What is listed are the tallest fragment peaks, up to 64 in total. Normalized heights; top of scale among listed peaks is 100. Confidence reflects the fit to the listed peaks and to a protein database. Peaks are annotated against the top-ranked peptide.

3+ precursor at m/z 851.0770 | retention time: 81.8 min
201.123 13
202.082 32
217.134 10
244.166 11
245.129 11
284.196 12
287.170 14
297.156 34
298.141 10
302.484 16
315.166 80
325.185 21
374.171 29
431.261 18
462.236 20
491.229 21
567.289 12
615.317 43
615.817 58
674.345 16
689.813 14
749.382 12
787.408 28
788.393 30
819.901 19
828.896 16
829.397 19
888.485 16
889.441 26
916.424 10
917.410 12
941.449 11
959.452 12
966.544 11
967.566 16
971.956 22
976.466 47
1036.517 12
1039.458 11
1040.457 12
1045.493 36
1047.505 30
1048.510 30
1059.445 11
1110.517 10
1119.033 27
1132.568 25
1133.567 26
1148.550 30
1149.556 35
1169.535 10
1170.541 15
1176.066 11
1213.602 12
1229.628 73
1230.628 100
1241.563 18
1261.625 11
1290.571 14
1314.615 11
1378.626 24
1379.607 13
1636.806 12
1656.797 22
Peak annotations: y4 431.261, y6 +NE 674.345, y7 +N 788.393, y8 +T 889.441, y9 +S 976.466, y10 +A 1047.505, y11 +T 1148.550, y12 +I 1261.625, y15 +PFE[Cation:Na] 1656.797, y15^2 828.896, y18^2 +SAQ 971.956, y19^2 +F 1045.493, y20^2 +F 1119.033, b2 +NS 202.082, b3 +L 315.166, b4 +F 462.236, b11 1290.571, y9-NH3 959.452, y15-H2O^2 819.901, y20-NH3^2 1110.517, b3-H2O 297.156, b3-NH3 298.141, a3 287.170, y15^2 M+1 829.397, y10 M+1 1048.510, y11 M+1 1149.556
Plausible peptides:
* NSLFFSAQPFEITASTNNEGNLK and a sodium ion in place of a proton (+21.982 Da), position not fixed by the fragments, 0.90
Protein: Apolipoprotein B-100 (APOB, P04114)
Location: 3035-3057
Taxon: Homo sapiens
Observed mass: 2550.209 Da

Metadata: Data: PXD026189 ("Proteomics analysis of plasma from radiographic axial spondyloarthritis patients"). organism=Homo sapiens. Proteins were digested with trypsin. Source instrument: Q Exactive HF.